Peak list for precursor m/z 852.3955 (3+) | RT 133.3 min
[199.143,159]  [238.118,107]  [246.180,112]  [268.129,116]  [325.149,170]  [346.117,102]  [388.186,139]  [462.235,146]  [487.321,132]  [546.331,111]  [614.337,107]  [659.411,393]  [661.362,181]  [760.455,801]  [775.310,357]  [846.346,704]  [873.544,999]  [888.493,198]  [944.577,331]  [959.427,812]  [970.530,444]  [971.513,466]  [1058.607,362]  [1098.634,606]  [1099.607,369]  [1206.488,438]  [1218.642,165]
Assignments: 246.180 [y2] | 346.117 [C(+57.02)NA internal] | 487.321 [y4] | 659.411 [y6] | 760.455 [y7] | 775.310 [b7] | 846.346 [b8] | 873.544 [y8] | 944.577 [y9] | 959.427 [b9] | 1058.607 [y10] | 1206.488 [b11] | 1218.642 [y11]
Candidate sequences:
  KTDDDAEAIC(+57.02)SMC(+57.02)NALTTAQIVK: 0.99
Monoisotopic mass: 2554.1713 Da
Matched intensity: 63%
Neutral mass: 2554.165 Da

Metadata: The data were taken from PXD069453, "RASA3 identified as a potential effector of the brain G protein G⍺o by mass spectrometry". The sample material stems from Mus musculus. The proteins were cleaved with trypsin. Instrument | Q Exactive Plus.